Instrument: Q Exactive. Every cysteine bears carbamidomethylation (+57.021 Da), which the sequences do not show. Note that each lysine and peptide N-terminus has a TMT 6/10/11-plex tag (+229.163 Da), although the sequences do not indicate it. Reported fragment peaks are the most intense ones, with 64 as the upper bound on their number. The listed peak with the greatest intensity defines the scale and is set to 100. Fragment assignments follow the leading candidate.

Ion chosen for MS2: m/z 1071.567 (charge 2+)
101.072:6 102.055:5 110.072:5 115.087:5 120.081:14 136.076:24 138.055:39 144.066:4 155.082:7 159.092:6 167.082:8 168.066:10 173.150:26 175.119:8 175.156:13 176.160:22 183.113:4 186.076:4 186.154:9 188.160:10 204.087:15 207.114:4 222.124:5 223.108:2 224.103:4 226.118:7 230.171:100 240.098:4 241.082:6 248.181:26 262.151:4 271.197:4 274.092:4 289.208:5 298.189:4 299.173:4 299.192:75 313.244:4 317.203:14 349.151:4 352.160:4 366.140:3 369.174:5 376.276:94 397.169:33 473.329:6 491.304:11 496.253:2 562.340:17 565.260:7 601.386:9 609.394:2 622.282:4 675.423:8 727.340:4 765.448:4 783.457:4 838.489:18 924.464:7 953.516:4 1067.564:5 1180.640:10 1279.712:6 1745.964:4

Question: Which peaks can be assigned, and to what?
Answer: y1 (376.276), y2 (491.304), y3 (562.340), y4 (675.423), y5 (838.489), y6 (953.516), y7 (1067.564), y8 (1180.640), y9 (1279.712), y14 (1745.964), b1 (397.169), b3 (565.260), b4 (622.282), b6-H3PO4 (765.448), a1 (369.174), internal PAG (226.118), internal GLQ (299.173), imm(Q) (101.072), imm(Y) (136.076), tag ion (230.171)

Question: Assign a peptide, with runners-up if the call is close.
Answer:
#1 S[Phospho]PAGLQVLNDYLADK [secure, 99%]